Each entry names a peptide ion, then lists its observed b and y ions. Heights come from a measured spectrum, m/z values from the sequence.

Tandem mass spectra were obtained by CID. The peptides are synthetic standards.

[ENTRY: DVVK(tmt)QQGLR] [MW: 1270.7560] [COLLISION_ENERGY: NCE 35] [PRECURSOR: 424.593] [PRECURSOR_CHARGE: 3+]
m/e          rel_int      annotation
529.338      999          y7^2
479.803      619          y6^2
215.103      480          b2
464.277      480          b6^2
345.224      440          y3
336.218      400          b4^2
601.342      360          y5
400.247      280          b5^2
473.283      220          y4
314.171      200          b3
288.203      130          y2
549.329      130          b8^2
175.119      80           y1
301.174      80           y5^2
671.429      70           b4
492.787      30           b7^2
237.145      10           y4^2

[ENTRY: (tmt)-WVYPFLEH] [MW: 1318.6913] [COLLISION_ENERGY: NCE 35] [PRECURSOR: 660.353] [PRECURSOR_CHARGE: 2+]
m/e          rel_int      annotation
1164.629     999          b7
678.381      450          b3
1035.587     440          b6
922.502      380          b5
642.325      340          y5
515.318      230          b2
416.250      110          b1
285.119      100          y2
398.203      90           y3
805.388      70           y6
904.456      50           y7
545.272      40           y4
775.434      20           b4

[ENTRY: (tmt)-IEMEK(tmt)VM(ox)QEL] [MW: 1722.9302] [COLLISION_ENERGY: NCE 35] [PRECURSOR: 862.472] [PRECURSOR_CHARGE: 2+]
m/e          rel_int      annotation
796.925      999          b9^2
732.380      589          b4
594.857      300          b6^2
1188.706     240          b6
472.297      190          b2
668.374      180          b7^2
545.323      170          b5^2
1381.690     120          y9
343.254      110          b1
992.565      110          y6
1089.638     110          b5
1252.648     100          y8
603.337      90           b3
1121.607     60           y7
1335.742     50           b7
536.238      30           y4
389.203      20           y3
561.307      20           y7^2
691.349      20           y9^2
635.307      10           y5

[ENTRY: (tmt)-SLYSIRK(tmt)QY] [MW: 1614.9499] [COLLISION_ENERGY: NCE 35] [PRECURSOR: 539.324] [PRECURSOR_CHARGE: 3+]
m/e          rel_int      annotation
680.382      999          b4
593.350      922          b3
650.385      907          y8^2
667.398      784          y3
475.287      661          b6^2
430.286      538          b2
310.140      215          y2
317.202      215          b1
512.311      200          y6^2
793.466      184          b5
412.253      169          y4^2
468.795      154          y5^2
182.081      138          y1
653.916      138          b7^2
949.567      92           b6
334.202      46           y3^2
823.499      31           y4
1023.615     31           y6
1306.825     31           b7
936.583      15           y5

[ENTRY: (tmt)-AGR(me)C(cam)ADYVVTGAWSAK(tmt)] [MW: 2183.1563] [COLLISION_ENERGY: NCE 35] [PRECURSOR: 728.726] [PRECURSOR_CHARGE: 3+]
m/e          rel_int      annotation
534.345      999          y3
618.324      969          b9^2
697.358      969          b11^2
437.724      759          b6^2
825.917      739          b13^2
668.848      659          b10^2
720.424      589          y4
869.433      569          b14^2
568.790      519          b8^2
688.376      490          b4
447.313      430          y2
848.483      430          y6
732.877      370          b12^2
949.530      360          y7
519.255      290          b7^2
376.276      280          y1
791.461      240          y5
1310.731     180          y10
904.951      150          b15^2
713.382      140          y11^2
1136.572     130          b8
1235.640     130          b9
1048.599     120          y8
874.440      70           b6
1464.747     70           b12
655.869      50           y10^2
1037.504     50           b7
380.210      30           b5^2
475.269      30           y7^2
528.346      30           b3
759.413      30           b5
942.485      30           y15^2
1336.688     30           b10
301.207      20           b1
344.692      20           b4^2
360.716      20           y4^2
524.803      20           y8^2
574.337      20           y9^2
748.901      20           y12^2
1147.667     20           y9
1393.710     20           b11
358.229      10           b2

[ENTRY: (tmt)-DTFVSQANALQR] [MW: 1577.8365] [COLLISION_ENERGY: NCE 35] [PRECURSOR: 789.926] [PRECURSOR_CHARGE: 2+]
m/e          rel_int      annotation
887.469      999          y8
692.382      769          b4
1234.654     669          y11
593.313      639          b3
986.538      529          y9
345.197      400          b1
1133.606     390          y10
1163.589     260          b9
907.472      240          b6
978.509      240          b7
672.379      220          y6
1092.552     220          b8
446.245      210          b2
1276.673     210          b10
1404.732     210          b11
601.342      140          y5
779.414      130          b5
800.437      120          y7
487.299      80           y4
416.262      60           y3
303.178      30           y2
400.722      20           y7^2
567.307      20           y10^2
444.238      10           y8^2

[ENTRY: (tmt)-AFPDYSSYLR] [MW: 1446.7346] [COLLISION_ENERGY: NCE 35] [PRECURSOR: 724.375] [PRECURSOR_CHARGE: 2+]
m/e          rel_int      annotation
788.394      999          y6
660.355      809          b4
1000.473     430          y8
448.276      260          b2
301.207      200          b1
1147.542     190          y9
997.483      80           b7
1160.546     80           b8
1273.630     80           b9
823.419      50           b5
910.451      50           b6
625.330      30           y5
903.421      30           y7
538.298      20           y4
451.266      10           y3
500.740      10           y8^2
574.275      10           y9^2

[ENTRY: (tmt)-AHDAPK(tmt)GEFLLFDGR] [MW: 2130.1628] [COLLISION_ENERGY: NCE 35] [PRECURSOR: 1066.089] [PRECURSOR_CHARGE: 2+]
m/e          rel_int      annotation
789.946      999          y12^2
553.293      889          b3
1578.884     609          y12
915.989      260          y14^2
1900.037     250          b13
1507.847     190          y11
867.472      160          y7
950.522      160          b13^2
624.330      120          b4
979.033      100          b14^2
438.266      90           b2
754.427      90           y11^2
819.474      90           b11^2
1264.705     70           b8
1053.536     60           y9
1693.911     60           y13
706.390      50           b9^2
607.320      40           y5
1411.773     40           b9
1637.942     40           b11
847.459      30           y13^2
893.009      30           b12^2
1078.641     30           b6
1135.662     30           b7
1410.794     30           y10
1957.058     30           b14
494.236      20           y4
762.932      20           b10^2
1524.858     20           b10
301.207      10           b1
721.383      10           b5
996.515      10           y8
1785.010     10           b12
1830.970     10           y14